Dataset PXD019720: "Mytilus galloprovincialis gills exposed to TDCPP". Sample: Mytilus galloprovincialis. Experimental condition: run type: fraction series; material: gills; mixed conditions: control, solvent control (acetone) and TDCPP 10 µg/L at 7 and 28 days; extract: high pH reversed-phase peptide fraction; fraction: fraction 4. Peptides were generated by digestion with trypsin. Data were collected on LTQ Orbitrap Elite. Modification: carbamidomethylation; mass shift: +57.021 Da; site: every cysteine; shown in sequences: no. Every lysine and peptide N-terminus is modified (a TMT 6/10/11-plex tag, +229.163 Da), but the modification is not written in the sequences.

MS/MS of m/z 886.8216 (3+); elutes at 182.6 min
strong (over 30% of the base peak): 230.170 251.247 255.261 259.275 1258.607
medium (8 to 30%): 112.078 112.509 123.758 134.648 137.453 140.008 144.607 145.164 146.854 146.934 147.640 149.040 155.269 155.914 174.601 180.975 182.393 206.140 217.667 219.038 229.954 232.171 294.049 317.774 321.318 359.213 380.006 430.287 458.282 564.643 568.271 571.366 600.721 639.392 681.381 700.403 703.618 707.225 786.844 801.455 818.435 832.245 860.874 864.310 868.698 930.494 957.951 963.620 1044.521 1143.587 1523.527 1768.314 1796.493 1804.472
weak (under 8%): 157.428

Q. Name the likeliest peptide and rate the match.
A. EVIETEIKDVTFDMSSK 0.99

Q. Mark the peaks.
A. 681.381 is y4; 1044.521 is y7; 1143.587 is y8; 1258.607 is y9; 359.213 is b1; 458.282 is b2; 571.366 is b3; 700.403 is b4; 801.455 is b5; 930.494 is b6; 430.287 is a2; 230.170 is tag ion

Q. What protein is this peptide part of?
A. Programmed cell death 6-interacting protein (MGAL_10B068196, A0A8B6D9E3), residues 570 to 586.